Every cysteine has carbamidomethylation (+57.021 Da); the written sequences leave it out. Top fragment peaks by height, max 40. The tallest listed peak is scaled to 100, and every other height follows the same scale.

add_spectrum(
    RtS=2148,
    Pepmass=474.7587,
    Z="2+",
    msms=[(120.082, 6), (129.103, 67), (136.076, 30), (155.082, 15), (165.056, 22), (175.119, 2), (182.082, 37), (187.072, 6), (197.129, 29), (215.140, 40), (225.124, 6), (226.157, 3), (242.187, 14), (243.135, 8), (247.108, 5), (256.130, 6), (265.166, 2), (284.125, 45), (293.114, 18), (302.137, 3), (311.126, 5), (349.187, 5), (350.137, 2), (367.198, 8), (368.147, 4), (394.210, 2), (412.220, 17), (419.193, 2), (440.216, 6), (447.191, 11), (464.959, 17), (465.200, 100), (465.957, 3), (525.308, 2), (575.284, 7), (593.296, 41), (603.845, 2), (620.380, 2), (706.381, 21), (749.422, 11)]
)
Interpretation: ELLKPGEY
Match confidence: confident
Molecular formula: C44H69N9O14
Theoretical neutral mass: 947.4964 Da
Mass error: +6.8 ppm
Protein's organism: Homo sapiens
Precursor neutral mass: 947.503 Da
Order not fixed by the main ion series: E1-L2
Annotated peaks: 465.20 y4, 284.13 int PGE, 593.30 y5, 215.14 a2, 182.08 y1, 136.08 Imm-Y, 706.38 y6, 293.11 y2-H2O, 412.22 int KPGE, 155.08 int PG, 242.19 int LK, 749.42 b7-H2O, 447.19 y4-H2O, 243.14 b2, 575.28 y5-H2O, 187.07 int GE, 225.12 b2-H2O, 311.13 y2, 368.15 y3, 226.16 int KP, 620.38 b6-H2O, 350.14 y3-H2O

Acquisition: Sample source (organism): Homo sapiens. MS2 fragmentation method: HCD.